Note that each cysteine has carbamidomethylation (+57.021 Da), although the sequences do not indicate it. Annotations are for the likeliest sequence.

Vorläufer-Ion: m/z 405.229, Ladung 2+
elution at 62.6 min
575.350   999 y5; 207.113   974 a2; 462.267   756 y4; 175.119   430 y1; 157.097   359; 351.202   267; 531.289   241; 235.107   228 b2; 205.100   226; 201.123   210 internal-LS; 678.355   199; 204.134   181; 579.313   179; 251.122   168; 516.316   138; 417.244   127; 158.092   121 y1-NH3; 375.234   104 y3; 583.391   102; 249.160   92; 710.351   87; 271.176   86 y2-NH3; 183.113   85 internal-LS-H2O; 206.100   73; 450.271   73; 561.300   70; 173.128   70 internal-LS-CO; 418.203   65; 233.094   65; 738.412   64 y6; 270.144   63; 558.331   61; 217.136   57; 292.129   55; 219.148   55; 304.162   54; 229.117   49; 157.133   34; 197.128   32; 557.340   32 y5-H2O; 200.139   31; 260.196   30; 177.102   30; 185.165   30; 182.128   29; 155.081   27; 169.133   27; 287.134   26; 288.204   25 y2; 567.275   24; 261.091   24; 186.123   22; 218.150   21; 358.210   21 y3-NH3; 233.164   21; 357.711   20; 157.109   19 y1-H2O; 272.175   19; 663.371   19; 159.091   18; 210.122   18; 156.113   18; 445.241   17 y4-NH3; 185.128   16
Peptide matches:
1. AYLSSLR, near certain, 99%
Modified residues: none
Formula: C36H60N10O11
Monoisotopic mass: 808.4443 Da
Explained intensity: 54%
Cleavages seen: 6 of 6
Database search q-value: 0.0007
Protein: Putrescine ABC transporter, permease protein (potH, Q5LMU5)
Species: Ruegeria pomeroyi
Probably mixed in: TMEVFGK (2+, m/z 406.20): 204.13 = y2, 233.09 = b2, 351.20 = y3, 450.27 = y4, 579.31 = y5, 710.35 = y6

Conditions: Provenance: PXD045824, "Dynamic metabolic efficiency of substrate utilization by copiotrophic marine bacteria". Organisms in this study: Alteromonas macleodii and Ruegeria pomeroyi DSS-3. Recorded for this sample: strain: DSS-3; material: cells; medium: acetate. The enzyme used for digestion was trypsin. The instrument in this experiment was Orbitrap Fusion.